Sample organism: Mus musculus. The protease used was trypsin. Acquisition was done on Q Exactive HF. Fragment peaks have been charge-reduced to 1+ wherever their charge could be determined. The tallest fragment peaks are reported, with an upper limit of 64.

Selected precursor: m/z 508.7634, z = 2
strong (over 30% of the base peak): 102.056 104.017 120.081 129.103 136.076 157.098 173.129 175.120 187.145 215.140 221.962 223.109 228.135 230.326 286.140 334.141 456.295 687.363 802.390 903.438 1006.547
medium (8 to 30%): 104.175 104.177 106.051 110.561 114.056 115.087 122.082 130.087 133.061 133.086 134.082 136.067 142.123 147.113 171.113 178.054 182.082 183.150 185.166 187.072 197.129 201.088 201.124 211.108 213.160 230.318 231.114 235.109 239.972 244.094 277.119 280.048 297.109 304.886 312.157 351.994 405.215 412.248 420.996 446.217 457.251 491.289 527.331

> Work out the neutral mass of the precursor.
1015.512 Da, i.e. (m/z − 1.00728) × 2.

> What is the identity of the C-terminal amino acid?
Arginine (R).

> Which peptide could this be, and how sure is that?
LTDC[Carbamidomethyl]APLAR
Confidence in the match: 99%

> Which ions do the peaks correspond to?
y1: 175.120
a2: 187.145
b2-H2O: 197.129
b2: 215.140
b3-H2O: 312.157
y4: 456.295
y5: 527.331
y6: 687.363
y7: 802.390
y8: 903.438

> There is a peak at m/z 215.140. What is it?
Identity of m/z 215.140: b2 - the first 2 residues (LT), charge 1+.

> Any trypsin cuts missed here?
No missed sites.

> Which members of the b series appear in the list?
b2.